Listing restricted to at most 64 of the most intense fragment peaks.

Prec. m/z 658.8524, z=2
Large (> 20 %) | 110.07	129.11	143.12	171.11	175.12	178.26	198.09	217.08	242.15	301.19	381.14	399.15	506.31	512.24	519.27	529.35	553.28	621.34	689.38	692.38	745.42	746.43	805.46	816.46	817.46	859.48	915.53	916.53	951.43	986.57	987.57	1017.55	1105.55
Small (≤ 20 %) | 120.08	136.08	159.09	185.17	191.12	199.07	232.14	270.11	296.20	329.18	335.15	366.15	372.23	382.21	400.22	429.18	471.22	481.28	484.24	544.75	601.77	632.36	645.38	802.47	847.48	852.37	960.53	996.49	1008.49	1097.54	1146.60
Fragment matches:
- y1+ +R, 175.12
- y2+ +C(cam), 335.15
- y4+ +AI, 519.27
- y5+ +L, 632.36
- y6+ +G, 689.38
- y7+ +L, 802.47
- y8+ +G, 859.48
- y9+ +T, 960.53
- y10+ +G, 1017.55
- y11+ +E, 1146.60
- b2+ +GI, 171.11
- y12-H2O++, 621.34
- a2+, 143.12
- GLA internal, 242.15
- GTGL internal, 329.18
Putative peptide: GIEGTGLGLAIC(cam)R
Confidence in the match: near certain
Alternatives: n/a
Theoretical neutral mass: 1315.6918 Da
Precursor error: -1.2 ppm
Intensity explained: 23%
Backbone bonds with an ion: 10 of 12
Source protein: histidine kinase (RHE_CH00624, Q2KCJ6)
Location: 315-327
Taxon: Rhizobium etli
Measured neutral mass: 1315.690 Da

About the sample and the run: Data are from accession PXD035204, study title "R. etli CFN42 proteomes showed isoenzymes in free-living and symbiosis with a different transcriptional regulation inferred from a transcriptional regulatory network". The sample was sourced from Rhizobium etli CFN 42. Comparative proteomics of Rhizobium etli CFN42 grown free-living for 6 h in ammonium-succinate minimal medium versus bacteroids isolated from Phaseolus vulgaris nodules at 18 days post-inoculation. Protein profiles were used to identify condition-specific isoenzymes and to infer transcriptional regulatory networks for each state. Recorded for this sample: strain: CFN42; material: bacteroids from root nodules; setting: symbiosis with Phaseolus vulgaris; time: 18 days post-inoculation. Peptides were produced with trypsin as the protease. Instrument = LTQ; fragmentation = HCD.